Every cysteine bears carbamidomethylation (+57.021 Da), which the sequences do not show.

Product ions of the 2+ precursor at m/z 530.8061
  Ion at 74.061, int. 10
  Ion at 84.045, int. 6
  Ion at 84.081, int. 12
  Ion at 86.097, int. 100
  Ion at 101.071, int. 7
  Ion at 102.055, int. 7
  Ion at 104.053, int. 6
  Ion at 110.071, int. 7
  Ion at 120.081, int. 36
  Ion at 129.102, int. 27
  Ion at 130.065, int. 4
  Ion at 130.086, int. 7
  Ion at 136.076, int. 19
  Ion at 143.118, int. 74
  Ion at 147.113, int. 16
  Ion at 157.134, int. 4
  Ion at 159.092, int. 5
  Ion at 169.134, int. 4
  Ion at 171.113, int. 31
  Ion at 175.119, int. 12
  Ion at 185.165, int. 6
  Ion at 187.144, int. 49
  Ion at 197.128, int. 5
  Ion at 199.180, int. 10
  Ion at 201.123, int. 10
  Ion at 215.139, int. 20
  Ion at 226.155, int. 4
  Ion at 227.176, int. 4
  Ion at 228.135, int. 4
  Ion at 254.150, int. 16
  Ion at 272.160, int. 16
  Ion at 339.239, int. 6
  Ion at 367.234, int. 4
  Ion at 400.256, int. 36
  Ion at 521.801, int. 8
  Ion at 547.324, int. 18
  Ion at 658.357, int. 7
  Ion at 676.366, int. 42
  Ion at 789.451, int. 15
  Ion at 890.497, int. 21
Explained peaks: 147.113 = y1 +K | 400.256 = y4 +PGV | 547.324 = y5 +F | 676.366 = y6 +E | 789.451 = y7 +I | 890.497 = y8 +T | 171.113 = b2 +GI | 272.160 = b3 +T | 129.102 = y1-18 | 130.086 = y1-17 | 658.357 = y6-18 | 254.150 = b3-18 | 367.234 = b4-18 | 143.118 = a2 | 521.801 = parent-18^2 | 187.144 = internal-IT-28 | 197.128 = internal-IT-18 | 215.139 = internal-IT | 74.061 = Imm-T | 84.045 = Imm-E-18 | 84.081 = Imm-K-17 | 86.097 = Imm-L/I | 102.055 = Imm-E | 120.081 = Imm-F
What it could be:
- GITIEFPGVK (confidence 99%)
PTMs: none
Molecular formula: C50H81N11O14
Precursor error: +1.1 ppm
Explained intensity: 84%
Cleavages seen: 6 of 9
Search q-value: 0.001
Measured neutral mass: 1059.598 Da
Residues the ladder does not order: G1-I2, P7-V9

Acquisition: The digest was prepared with trypsin.